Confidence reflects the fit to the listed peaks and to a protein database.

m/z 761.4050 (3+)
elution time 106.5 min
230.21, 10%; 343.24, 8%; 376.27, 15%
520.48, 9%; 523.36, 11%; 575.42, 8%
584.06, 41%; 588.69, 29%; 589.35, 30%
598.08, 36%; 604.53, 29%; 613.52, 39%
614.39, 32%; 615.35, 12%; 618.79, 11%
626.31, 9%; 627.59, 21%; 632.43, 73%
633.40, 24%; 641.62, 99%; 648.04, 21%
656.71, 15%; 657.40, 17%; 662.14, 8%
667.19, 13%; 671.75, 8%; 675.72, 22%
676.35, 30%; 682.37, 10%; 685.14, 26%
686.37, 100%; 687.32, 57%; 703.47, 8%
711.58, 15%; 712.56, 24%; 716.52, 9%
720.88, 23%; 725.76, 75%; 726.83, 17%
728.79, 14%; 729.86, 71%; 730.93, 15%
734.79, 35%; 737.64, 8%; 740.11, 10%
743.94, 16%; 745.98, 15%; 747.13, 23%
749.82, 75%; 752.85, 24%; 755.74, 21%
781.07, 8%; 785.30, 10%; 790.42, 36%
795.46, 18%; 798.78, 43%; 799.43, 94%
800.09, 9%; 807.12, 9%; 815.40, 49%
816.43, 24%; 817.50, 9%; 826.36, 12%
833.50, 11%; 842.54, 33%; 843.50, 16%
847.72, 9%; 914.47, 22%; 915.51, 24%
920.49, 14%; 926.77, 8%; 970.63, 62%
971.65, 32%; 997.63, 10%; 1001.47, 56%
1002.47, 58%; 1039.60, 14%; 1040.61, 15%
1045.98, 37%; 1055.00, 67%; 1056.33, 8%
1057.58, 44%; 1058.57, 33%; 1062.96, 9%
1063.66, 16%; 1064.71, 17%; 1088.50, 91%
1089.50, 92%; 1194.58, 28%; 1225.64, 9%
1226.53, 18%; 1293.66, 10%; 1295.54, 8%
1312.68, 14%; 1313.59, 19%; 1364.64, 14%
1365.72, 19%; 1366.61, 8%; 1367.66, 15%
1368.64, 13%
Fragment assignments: 589.35 = y4, 686.37 = y5, 815.40 = y6, 914.47 = y7, 1001.47 = y8, 1088.50 = y9, 1225.64 = y10, 613.52 = y10 2+, 1312.68 = y11, 720.88 = y12 2+, 343.24 = b1, 632.43 = b4, 842.54 = b6, 1057.58 = b8, 598.08 = b9 2+, 641.62 = b10 2+, 685.14 = b11 2+, 734.79 = b12 2+, 798.78 = b13 2+, 847.72 = b14 2+, 1055.00 = b17 2+, 1039.60 = b8-H2O, 1040.61 = b8-NH3, 970.63 = b7 or y17 2+, 755.74 = parent-H2O 3+, 633.40 = b4 iso1, 687.32 = y5 iso1, 816.43 = y6 iso1, 843.50 = b6 iso1, 1058.57 = b8 iso1
Candidate peptides:
1) [+229.1629]-LTSTPLQSHSSVEPWLDR - 0.99
Molecular formula: C98[13C]4H161N26[15N]O32
Precursor mass error: +1.1 ppm
Matched intensity: 44%
Bonds covered: 12 of 17
Protein match: Disco-interacting protein 2 homolog A (DIP2A, Q14689)
Taxon: Homo sapiens

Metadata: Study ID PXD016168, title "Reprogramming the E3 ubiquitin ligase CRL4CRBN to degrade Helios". The biological material was derived from Homo sapiens. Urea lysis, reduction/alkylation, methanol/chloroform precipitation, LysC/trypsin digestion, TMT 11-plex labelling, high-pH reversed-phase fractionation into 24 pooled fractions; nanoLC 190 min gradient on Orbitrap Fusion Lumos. Recorded for this sample: run type: fraction series; strain: Jurkat; material: cells; health: T-cell acute lymphoblastic leukemia cell line; time: 4 hours; tmt channels: vehicle (DMSO) x3, ALV1 1 µM, ALV2 1 µM; fraction: 3. Protein digestion was performed with trypsin. Mass spectrometer: Orbitrap Fusion Lumos. Fragmentation method: CID. Fragments were measured at unit resolution, so match them within 0.5 m/z.